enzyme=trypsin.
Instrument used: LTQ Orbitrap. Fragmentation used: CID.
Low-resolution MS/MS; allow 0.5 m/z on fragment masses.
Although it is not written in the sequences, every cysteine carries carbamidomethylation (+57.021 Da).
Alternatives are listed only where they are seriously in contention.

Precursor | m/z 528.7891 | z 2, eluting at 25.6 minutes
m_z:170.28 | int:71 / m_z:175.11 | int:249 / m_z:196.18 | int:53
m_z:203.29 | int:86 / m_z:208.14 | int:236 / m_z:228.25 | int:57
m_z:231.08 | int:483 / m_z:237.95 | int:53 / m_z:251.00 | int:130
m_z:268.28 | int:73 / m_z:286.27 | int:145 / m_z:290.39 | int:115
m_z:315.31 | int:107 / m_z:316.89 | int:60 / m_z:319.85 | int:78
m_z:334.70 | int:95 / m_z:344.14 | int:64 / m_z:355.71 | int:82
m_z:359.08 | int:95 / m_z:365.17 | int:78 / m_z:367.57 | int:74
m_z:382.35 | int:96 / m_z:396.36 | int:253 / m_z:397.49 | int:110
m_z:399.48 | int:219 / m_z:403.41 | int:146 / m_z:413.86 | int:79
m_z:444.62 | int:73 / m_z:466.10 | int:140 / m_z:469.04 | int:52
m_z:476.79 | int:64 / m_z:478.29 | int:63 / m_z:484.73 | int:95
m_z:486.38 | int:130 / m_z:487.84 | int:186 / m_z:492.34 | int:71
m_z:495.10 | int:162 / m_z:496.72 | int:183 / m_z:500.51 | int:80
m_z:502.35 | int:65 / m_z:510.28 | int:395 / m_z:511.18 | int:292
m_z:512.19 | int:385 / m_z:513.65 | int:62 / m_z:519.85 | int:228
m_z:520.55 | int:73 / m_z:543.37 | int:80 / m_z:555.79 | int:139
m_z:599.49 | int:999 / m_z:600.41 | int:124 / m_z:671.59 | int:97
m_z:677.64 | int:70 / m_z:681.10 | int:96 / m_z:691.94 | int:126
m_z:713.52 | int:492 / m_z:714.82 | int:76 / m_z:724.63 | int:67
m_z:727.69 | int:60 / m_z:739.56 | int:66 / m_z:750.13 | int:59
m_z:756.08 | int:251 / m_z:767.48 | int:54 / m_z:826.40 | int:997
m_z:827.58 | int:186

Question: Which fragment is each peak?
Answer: y1 = 175.11, y2 = 290.39, y3 = 403.41, y4 = 502.35, y5 = 599.49, y6 = 713.52, y7 = 826.40, y7++ = 413.86, y8++ = 478.29, b2 = 231.08, b3 = 344.14, b7 = 767.48, a2 = 203.29, a7 = 739.56, prec-H2O++ = 519.85, y5 isotope = 600.41, y7 isotope = 827.58

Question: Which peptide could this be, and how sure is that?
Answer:
1. TELNPVLDR (high, 99%)

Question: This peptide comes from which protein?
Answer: NADP-reducing hydrogenase subunit HndA (hndA_3, A0A1F2PHC5, Acetobacterium wieringae), residues 25 to 33 (other genes whose proteins hold it: 1).